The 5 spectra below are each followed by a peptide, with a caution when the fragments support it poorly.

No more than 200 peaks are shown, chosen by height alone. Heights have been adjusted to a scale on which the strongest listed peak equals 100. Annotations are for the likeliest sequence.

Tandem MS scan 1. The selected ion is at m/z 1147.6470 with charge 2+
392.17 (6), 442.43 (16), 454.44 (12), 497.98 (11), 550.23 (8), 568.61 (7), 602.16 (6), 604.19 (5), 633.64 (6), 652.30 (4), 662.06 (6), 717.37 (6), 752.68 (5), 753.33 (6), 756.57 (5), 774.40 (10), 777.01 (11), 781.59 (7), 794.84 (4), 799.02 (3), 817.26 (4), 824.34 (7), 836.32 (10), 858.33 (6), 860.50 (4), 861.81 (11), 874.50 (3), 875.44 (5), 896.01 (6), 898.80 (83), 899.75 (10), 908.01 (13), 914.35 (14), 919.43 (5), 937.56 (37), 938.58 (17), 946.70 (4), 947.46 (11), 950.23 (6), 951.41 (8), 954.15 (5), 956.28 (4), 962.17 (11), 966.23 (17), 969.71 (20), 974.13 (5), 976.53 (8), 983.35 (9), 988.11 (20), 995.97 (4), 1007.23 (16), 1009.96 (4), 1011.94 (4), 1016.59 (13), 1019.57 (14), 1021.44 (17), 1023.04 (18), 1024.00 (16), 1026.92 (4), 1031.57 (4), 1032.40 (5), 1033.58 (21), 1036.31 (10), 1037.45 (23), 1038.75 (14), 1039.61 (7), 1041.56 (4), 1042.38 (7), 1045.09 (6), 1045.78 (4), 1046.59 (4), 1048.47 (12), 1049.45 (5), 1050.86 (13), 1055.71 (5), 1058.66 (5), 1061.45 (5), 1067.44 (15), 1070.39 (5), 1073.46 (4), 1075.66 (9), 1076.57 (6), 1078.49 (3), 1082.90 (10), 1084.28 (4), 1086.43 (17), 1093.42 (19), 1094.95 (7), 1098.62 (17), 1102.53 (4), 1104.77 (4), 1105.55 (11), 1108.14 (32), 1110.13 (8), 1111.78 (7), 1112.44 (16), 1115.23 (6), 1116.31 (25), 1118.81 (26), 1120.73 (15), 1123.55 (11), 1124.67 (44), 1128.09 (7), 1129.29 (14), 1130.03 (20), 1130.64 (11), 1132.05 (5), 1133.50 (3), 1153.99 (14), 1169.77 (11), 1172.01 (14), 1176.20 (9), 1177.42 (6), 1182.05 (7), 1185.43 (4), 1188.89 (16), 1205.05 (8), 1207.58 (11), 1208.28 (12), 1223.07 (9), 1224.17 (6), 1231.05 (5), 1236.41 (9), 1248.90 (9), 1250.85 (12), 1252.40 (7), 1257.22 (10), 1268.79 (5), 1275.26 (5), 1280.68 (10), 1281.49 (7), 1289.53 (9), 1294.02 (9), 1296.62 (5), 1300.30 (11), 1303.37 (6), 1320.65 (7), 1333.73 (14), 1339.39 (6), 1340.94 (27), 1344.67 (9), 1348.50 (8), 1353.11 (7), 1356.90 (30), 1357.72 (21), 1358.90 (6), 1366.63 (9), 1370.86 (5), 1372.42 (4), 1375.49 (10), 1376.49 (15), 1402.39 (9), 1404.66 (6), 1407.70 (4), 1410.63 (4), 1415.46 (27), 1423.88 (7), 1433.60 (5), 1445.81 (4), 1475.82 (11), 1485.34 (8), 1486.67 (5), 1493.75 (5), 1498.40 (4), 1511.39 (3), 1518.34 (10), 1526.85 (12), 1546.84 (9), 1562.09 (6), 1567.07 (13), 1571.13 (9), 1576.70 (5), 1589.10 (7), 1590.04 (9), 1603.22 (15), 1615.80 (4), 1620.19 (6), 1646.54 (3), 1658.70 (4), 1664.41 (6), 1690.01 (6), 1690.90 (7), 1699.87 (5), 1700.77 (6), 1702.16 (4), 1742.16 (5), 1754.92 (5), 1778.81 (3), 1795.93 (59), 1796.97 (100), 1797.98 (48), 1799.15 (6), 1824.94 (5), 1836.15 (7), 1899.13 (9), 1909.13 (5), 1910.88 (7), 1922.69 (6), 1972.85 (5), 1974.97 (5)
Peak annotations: none made
Sequence: not identified

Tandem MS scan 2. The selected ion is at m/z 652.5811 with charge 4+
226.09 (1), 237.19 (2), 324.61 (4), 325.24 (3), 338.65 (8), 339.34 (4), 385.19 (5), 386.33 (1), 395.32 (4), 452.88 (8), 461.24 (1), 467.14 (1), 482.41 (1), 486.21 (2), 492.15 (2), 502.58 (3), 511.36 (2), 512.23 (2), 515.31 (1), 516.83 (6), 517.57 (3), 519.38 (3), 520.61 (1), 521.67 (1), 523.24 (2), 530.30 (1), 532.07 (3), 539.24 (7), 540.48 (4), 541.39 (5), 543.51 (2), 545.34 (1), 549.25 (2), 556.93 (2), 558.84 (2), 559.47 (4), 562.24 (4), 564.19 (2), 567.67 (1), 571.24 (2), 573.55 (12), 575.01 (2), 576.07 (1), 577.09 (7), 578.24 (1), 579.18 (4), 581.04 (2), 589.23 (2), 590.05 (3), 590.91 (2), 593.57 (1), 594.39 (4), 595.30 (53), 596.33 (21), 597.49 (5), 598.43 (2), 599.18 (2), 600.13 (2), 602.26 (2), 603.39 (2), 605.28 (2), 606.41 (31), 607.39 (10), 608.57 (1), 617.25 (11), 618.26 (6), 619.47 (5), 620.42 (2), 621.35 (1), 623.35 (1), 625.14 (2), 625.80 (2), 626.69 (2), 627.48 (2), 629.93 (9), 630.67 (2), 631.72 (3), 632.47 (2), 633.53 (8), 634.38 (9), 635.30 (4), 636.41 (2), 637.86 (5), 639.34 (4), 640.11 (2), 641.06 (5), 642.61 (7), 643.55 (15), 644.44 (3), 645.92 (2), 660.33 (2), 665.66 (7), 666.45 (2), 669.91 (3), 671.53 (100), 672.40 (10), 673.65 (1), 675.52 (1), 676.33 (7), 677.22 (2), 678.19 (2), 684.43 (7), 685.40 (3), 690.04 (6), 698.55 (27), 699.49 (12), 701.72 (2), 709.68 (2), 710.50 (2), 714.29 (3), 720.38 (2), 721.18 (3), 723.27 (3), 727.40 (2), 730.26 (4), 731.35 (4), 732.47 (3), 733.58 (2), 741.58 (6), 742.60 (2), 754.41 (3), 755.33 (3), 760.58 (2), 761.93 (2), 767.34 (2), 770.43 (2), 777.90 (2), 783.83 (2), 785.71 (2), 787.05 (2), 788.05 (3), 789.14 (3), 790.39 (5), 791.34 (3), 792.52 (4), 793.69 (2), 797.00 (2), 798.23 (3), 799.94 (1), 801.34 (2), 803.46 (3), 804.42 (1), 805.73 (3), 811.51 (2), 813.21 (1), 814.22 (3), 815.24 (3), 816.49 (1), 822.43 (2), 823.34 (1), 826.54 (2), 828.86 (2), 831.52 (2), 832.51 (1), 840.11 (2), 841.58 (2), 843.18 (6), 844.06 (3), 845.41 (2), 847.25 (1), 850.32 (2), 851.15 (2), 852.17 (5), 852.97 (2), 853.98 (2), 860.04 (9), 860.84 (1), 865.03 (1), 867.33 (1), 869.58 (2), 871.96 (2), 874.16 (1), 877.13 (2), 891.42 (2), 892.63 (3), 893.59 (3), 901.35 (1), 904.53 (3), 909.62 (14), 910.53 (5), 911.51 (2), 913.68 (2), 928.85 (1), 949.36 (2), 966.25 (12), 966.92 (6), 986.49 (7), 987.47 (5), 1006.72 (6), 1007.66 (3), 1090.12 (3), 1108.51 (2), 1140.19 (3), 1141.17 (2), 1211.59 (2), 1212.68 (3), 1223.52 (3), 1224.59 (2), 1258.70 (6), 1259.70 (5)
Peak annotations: b17(3+) = 671.53; y5 = 595.30; y10(2+) = 606.41; b12(2+) = 698.55; y5 13C = 596.33; y15(2+) = 909.62; y16(2+) = 966.25; b10(2+) = 573.55; b11(2+) = 629.93; b8(2+) = 452.88; b6(2+) = 338.65; b5 = 539.24; b6 = 676.33; y8 = 986.49; b11 = 1258.70; b11 13C = 1259.70; y8 13C = 987.47; b3 = 385.19; b8 = 904.53; b6 13C = 677.22; y10 = 1211.59; b3 13C = 386.33
Sequence: RVEPGHLDQLLHPQFEDPSTYK picked at isotope +1
Certainty: 99%

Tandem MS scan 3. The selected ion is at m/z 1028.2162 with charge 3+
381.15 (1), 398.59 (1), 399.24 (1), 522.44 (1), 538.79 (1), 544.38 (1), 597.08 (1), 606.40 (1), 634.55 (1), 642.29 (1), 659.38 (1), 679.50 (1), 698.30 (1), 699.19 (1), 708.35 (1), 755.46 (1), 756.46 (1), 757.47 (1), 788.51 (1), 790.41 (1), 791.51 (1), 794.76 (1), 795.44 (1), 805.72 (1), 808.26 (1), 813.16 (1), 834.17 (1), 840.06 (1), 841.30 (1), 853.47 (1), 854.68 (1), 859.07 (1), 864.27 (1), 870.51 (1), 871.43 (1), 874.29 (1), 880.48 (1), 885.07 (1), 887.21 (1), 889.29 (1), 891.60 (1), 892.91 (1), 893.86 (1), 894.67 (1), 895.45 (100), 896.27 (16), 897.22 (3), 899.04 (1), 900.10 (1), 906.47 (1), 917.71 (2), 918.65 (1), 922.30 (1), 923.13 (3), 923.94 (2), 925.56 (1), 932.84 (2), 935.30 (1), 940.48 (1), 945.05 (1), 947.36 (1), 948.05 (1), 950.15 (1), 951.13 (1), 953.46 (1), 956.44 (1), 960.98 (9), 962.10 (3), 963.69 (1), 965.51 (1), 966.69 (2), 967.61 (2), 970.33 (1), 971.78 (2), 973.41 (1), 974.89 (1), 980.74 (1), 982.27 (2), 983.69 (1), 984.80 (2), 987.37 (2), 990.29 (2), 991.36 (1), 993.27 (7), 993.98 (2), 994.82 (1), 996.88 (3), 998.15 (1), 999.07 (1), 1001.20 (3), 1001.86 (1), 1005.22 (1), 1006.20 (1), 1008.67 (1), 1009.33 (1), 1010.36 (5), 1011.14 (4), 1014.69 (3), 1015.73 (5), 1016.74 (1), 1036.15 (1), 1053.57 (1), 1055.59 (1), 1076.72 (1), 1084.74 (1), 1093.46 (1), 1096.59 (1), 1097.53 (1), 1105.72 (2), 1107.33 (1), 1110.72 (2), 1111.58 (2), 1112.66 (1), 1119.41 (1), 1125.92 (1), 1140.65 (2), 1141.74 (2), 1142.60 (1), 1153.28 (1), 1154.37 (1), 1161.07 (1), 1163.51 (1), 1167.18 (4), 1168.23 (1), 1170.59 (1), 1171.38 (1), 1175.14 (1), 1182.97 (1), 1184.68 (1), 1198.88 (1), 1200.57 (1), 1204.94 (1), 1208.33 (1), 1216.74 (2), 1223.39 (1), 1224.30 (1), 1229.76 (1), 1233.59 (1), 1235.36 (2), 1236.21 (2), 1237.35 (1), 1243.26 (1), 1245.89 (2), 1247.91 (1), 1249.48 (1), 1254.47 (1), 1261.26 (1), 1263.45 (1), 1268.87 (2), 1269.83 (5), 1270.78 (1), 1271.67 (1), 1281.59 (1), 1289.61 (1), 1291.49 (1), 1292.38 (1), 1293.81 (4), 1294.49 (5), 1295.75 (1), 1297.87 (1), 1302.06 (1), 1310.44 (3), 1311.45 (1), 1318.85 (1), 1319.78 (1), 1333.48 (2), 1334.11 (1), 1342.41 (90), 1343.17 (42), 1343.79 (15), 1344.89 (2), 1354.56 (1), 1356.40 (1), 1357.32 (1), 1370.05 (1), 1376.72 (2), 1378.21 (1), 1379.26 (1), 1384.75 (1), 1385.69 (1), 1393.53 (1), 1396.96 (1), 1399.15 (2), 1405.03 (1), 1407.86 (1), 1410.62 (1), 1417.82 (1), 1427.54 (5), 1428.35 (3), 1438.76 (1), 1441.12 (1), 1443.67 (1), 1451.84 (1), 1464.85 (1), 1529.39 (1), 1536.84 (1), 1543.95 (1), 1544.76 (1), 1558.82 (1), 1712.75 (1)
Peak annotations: y27(3+) = 895.45; y27(2+) = 1342.41; y29(2+) = 1427.54; y26(2+) = 1293.81; y23(2+) = 1167.18; y20(2+) = 996.88; y25-H2O(2+) = 1236.21
Sequence: EVGLPPGVLNIVTGLGPEAGAPLSSHPM[Oxidation]LDK picked at isotope +1
Certainty: 75%
Other possibilities: none of these (25%)

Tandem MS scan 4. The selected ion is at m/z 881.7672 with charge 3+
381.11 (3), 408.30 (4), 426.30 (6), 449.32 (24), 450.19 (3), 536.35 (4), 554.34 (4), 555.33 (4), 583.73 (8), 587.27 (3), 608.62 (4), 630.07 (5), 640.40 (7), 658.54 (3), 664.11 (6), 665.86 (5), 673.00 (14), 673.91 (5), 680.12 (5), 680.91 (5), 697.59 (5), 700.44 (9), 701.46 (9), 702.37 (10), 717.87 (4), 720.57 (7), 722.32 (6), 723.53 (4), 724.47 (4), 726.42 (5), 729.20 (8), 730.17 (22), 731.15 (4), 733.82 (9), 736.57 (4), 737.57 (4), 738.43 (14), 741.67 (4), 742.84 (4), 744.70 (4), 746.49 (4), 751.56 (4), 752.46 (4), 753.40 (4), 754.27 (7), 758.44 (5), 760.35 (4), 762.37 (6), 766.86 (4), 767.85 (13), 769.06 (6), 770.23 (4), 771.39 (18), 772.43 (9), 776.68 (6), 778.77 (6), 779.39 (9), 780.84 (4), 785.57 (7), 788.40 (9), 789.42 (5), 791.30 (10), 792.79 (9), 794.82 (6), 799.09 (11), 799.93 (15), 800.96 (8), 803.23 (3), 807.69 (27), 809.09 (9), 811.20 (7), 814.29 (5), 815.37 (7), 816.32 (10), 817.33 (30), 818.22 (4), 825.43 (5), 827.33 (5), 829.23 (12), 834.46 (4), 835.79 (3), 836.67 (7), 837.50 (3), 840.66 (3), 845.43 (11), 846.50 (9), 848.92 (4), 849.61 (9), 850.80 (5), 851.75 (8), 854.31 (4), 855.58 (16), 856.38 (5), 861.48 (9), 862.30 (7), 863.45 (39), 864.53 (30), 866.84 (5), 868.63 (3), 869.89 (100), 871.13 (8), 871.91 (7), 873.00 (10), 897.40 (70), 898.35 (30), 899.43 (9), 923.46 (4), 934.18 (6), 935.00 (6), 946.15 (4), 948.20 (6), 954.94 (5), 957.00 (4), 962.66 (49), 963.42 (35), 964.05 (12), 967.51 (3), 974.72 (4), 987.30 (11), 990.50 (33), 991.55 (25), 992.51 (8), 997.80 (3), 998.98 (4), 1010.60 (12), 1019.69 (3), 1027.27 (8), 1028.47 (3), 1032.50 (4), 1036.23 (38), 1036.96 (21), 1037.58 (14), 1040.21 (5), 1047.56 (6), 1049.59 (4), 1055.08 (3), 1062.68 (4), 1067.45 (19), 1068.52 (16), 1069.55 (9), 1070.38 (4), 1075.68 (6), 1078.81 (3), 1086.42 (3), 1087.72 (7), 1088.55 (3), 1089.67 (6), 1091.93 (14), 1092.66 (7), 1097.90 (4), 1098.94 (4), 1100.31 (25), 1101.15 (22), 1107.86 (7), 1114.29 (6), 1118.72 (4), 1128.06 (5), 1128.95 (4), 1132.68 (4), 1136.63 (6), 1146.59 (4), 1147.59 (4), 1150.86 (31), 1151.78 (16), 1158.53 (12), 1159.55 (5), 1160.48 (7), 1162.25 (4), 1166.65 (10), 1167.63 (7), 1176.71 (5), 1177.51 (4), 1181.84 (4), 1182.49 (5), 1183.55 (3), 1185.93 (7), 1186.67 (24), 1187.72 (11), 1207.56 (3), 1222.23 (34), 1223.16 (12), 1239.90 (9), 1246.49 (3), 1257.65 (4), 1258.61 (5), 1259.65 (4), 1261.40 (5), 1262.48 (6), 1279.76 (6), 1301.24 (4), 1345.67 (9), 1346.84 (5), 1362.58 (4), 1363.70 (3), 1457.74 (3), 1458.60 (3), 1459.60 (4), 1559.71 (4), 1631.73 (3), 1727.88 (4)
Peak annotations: y9 = 897.40; y19(2+) = 962.66; y20(2+) = 1036.23; y22(2+) = 1150.86; y9 13C = 898.35; b16-H2O(2+) = 807.69; y21(2+) = 1100.31; y9(2+) = 449.32; y11 = 1067.45; y11 13C = 1068.52; b13-H2O(2+) = 673.00; b14(2+) = 738.43; b12-H2O = 1158.53; y10 = 1010.60; b9-NH3 = 845.43; y23(3+) = 791.30; b16(2+) = 816.32; b17(2+) = 873.00; y12 = 1166.65; y14(2+) or y21(3+) = 733.82; y12 13C = 1167.63; y13 = 1279.76; b13 = 1362.58; b13 13C = 1363.70; b16 = 1631.73
Sequence: QAAATQFGSGWAWLVGIPAGSHGEDK picked at isotope +2
Certainty: 99%

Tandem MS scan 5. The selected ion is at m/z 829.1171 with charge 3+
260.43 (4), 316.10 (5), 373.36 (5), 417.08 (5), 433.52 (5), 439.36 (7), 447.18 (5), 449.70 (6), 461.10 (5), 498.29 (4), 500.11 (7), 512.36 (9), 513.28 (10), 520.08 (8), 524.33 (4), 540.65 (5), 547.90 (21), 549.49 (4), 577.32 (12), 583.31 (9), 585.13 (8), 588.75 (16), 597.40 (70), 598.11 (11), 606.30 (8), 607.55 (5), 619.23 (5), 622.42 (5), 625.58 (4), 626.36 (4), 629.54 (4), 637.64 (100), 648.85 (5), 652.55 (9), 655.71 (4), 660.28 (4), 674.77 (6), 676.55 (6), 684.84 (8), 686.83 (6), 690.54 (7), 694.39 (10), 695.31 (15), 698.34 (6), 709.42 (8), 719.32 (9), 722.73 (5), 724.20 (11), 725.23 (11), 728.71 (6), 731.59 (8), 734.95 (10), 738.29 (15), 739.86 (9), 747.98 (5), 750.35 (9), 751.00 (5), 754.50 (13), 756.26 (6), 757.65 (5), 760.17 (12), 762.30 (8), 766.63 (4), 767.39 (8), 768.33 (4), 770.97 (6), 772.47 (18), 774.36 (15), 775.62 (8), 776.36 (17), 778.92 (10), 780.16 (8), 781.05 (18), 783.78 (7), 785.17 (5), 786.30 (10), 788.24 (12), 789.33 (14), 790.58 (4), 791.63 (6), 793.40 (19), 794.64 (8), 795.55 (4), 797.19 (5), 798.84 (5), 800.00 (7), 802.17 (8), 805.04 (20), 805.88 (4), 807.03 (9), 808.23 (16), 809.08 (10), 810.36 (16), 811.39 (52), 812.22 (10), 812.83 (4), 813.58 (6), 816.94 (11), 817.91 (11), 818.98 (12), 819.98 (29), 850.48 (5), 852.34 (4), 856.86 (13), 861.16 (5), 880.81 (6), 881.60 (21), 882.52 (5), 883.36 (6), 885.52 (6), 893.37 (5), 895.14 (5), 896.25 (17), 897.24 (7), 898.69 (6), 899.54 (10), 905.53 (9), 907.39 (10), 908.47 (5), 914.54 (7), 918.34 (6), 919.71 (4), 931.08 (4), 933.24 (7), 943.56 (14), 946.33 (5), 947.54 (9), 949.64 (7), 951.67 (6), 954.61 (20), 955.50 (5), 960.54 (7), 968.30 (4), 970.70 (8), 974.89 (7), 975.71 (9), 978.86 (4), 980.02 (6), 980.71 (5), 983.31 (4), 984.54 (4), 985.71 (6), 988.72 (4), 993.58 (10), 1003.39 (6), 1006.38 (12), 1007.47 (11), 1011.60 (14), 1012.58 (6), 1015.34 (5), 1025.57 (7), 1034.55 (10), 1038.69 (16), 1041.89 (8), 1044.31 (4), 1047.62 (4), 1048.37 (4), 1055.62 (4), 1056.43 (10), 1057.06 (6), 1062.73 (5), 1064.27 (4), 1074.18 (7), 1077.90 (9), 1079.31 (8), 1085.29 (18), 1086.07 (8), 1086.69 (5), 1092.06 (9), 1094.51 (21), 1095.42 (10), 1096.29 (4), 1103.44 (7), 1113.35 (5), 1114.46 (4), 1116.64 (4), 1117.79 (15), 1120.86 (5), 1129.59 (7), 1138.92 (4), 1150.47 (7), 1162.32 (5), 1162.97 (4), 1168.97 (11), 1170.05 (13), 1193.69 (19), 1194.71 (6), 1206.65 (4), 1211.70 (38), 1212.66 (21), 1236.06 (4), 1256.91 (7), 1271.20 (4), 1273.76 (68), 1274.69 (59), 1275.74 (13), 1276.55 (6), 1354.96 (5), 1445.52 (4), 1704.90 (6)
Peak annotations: y12(2+) = 637.64; b12-H2O(2+) = 597.40; y12 = 1273.76; y12 13C = 1274.69; b12 = 1211.70; b12 13C = 1212.66; b12-H2O = 1193.69; y7 = 793.40; y7-NH3 = 776.36; b18(2+) = 896.25; b10 = 1011.60; b16(2+) = 789.33; y9 = 1006.38; y8 = 907.39; b10-H2O = 993.58; y6 = 694.39; b15(2+) = 739.86; b6 = 583.31; b12-H2O 13C = 1194.71; b10 13C = 1012.58; y8 13C = 908.47
Sequence: QGVQGISDIITVPGLVNVDFADVK picked at isotope +1
Certainty: 90%

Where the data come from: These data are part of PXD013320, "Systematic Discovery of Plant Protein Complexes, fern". Sample: Ceratopteris richardii. Sample details: run type: fraction series; material: frond extract; extract: native extract, size exclusion chromatography. Proteins were cut into peptides with trypsin. The mass spectrometer was Orbitrap Fusion. Fragments were measured at unit resolution, so match them within 0.5 m/z.